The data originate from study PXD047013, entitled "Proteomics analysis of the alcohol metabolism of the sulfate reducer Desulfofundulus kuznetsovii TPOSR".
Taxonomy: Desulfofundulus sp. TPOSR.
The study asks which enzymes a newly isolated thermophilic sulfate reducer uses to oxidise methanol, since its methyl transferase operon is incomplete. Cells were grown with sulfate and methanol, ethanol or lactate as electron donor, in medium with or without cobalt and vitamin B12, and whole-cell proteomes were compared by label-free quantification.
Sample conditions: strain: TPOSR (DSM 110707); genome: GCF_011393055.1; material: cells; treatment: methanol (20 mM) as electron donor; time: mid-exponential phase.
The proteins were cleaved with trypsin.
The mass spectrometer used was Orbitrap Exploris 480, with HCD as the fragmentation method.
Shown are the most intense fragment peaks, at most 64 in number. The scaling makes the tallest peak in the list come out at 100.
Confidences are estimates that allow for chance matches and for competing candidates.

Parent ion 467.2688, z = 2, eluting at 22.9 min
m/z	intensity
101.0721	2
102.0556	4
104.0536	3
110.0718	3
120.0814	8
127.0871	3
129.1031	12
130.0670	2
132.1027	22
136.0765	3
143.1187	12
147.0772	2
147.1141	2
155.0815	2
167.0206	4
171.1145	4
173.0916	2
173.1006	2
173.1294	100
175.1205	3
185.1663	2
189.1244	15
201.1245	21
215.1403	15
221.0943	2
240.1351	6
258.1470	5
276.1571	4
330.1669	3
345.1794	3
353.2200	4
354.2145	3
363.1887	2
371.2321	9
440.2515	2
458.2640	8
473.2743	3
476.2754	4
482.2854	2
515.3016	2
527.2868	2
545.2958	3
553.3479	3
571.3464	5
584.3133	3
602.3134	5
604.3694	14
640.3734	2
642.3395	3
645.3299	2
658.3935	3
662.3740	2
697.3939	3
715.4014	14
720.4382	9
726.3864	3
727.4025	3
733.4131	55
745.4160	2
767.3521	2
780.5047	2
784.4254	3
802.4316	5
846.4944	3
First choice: SLEKLSSGL (confident, 99%)
Calculated mass: 932.5179 Da
Bond coverage: 8 of 8
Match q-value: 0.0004
Protein: Flagellin (SAMN02745219_02768, A0A1M6K292)
Residues: 26-34
Neutral mass: 932.523 Da
Annotated peaks: 102.06 [immonium E], 132.10 [y1], 171.11 [y2-H2O], 173.13 [a2], 189.12 [y2], 201.12 [b2], 258.15 [y3-H2O], 276.16 [y3], 330.17 [b3], 345.18 [y4-H2O], 353.22 [int. LEK-H2O], 363.19 [y4], 371.23 [int. LEK], 440.25 [b4-H2O], 458.26 [b4], 476.28 [y5], 571.35 [b5], 604.37 [y6], 640.37 [b6-H2O], 715.40 [y7-H2O], 727.40 [b7-H2O], 733.41 [y7], 745.42 [b7], 784.43 [b8-H2O], 802.43 [b8], 846.49 [y8]